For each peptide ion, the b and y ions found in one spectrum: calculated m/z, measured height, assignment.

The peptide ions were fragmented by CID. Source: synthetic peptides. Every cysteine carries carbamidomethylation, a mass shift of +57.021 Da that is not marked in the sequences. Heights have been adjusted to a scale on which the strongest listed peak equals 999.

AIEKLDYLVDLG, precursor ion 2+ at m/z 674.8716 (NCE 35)
304.15; 110 (y3) | 314.17; 40 (b3) | 403.22; 60 (y4) | 442.27; 30 (b4) | 473.77; 30 (b8²⁺) | 516.30; 80 (y5)
518.29; 10 (y9²⁺) | 523.30; 120 (b9²⁺) | 555.35; 50 (b5) | 580.81; 929 (b10²⁺) | 582.81; 50 (y10²⁺) | 637.36; 999 (b11²⁺)
639.35; 20 (y11²⁺) | 794.39; 30 (y7) | 833.44; 140 (b7) | 907.48; 10 (y8) | 946.52; 220 (b8) | 1035.57; 40 (y9)
1045.59; 500 (b9) | 1160.62; 549 (b10) | 1164.61; 40 (y10)

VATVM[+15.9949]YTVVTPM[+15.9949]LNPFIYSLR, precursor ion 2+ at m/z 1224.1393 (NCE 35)
375.24; 10 (y3) | 538.30; 80 (y4) | 635.34; 10 (y10²⁺) | 651.38; 30 (y5) | 681.33; 30 (b6) | 782.38; 50 (b7)
798.45; 10 (y6) | 833.46; 20 (y14²⁺) | 881.44; 130 (b8) | 883.98; 10 (y15²⁺) | 895.50; 220 (y7) | 965.51; 40 (y16²⁺)
980.51; 80 (b9) | 1009.55; 90 (y8) | 1039.03; 40 (y17²⁺) | 1081.56; 110 (b10) | 1088.56; 649 (y18²⁺) | 1122.63; 60 (y9)
1139.09; 30 (y19²⁺) | 1174.61; 40 (y20²⁺) | 1178.61; 100 (b11) | 1269.67; 30 (y10) | 1366.72; 999 (y11) | 1438.73; 40 (b13)
1467.77; 759 (y12) | 1552.78; 70 (b14) | 1566.83; 370 (y13) | 1649.83; 10 (b15) | 1665.90; 90 (y14) | 1766.95; 60 (y15)
1909.98; 60 (b17) | 1930.01; 30 (y16)

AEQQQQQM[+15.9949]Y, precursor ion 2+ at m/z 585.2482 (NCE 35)
182.08; 50 (y1) | 201.09; 40 (b2) | 329.12; 579 (y2) | 457.20; 959 (b4) | 713.32; 999 (b6) | 841.38; 350 (b7)
988.42; 180 (b8)

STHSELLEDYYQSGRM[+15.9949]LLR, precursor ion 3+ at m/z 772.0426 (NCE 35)
326.15; 30 (b3) | 413.18; 30 (b4) | 542.22; 30 (b5) | 651.83; 160 (y10²⁺) | 655.30; 40 (b6) | 704.42; 150 (y5)
709.35; 999 (y11²⁺) | 733.83; 30 (b12²⁺) | 830.41; 150 (y13²⁺) | 886.95; 150 (y14²⁺) | 897.43; 20 (b8) | 951.47; 160 (y15²⁺)
994.99; 509 (y16²⁺) | 1012.46; 40 (b9) | 1013.96; 20 (b17²⁺) | 1063.52; 70 (y17²⁺) | 1070.50; 10 (b18²⁺)

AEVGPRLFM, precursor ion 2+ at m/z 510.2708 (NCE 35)
150.06; 50 (y1) | 201.09; 380 (b2) | 297.13; 140 (y2) | 300.16; 180 (b3) | 332.19; 40 (y5²⁺) | 357.18; 150 (b4)
360.70; 20 (y6²⁺) | 362.21; 20 (b7²⁺) | 410.21; 889 (y3) | 435.75; 400 (b8²⁺) | 454.23; 90 (b5) | 474.75; 90 (y8²⁺)
566.31; 20 (y4) | 610.33; 70 (b6) | 663.36; 470 (y5) | 720.39; 999 (y6) | 723.41; 230 (b7) | 819.45; 629 (y7)
870.48; 500 (b8)

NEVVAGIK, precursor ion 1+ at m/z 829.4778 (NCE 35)
244.09; 120 (b2) | 260.20; 30 (y2) | 317.22; 470 (y3) | 343.16; 749 (b3) | 388.26; 999 (y4) | 442.23; 330 (b4)
487.32; 829 (y5) | 513.27; 260 (b5) | 570.29; 799 (b6) | 586.39; 929 (y6) | 683.37; 849 (b7) | 715.43; 100 (y7)

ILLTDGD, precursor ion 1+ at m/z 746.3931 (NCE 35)
227.18; 90 (b2) | 306.09; 90 (y3) | 340.26; 170 (b3) | 407.14; 509 (y4) | 441.31; 300 (b4) | 520.22; 999 (y5)
556.33; 739 (b5) | 613.36; 250 (b6) | 633.31; 80 (y6)